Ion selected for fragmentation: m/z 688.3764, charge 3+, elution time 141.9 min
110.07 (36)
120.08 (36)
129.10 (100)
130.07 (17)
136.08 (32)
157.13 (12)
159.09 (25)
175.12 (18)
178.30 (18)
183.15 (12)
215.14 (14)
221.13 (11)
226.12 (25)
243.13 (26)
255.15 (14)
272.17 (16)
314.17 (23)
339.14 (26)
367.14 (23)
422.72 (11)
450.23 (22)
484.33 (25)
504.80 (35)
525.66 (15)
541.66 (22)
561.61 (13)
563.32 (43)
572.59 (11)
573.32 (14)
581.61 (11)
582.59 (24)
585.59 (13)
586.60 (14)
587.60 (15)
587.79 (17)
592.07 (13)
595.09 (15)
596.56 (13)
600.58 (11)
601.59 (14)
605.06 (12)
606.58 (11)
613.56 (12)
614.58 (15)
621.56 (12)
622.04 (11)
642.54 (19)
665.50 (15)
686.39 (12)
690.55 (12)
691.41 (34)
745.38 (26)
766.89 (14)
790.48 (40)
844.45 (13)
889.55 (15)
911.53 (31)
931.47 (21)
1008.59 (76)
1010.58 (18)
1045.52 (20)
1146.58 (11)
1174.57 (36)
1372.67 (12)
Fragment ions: 120.08 F immonium; 159.09 W immonium; 175.12 y1+; 422.72 b6++; 450.23 y4+; 563.32 y5+; 587.79 b9++; 691.41 y6+; 745.38 b5+; 790.48 y7+; 844.45 b6+; 889.55 y8+; 931.47 b7+; 1045.52 b8+; 1146.58 a9+; 1174.57 b9+
Suggested sequence: [Formyl]-FRLWNVSNEVVKLSTSR
Confidence: 40%
Neutral mass: 2062.107 Da

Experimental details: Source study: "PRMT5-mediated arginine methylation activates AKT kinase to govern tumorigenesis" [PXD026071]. Species of origin: Homo sapiens. Sample conditions: strain: HEK293T; material: cells; genotype: HA-AKT1 overexpression; time: 48 h post transfection; extract: HA immunoprecipitation, AKT1 gel band. Protease: trypsin. Acquired on Orbitrap Fusion Lumos with HCD.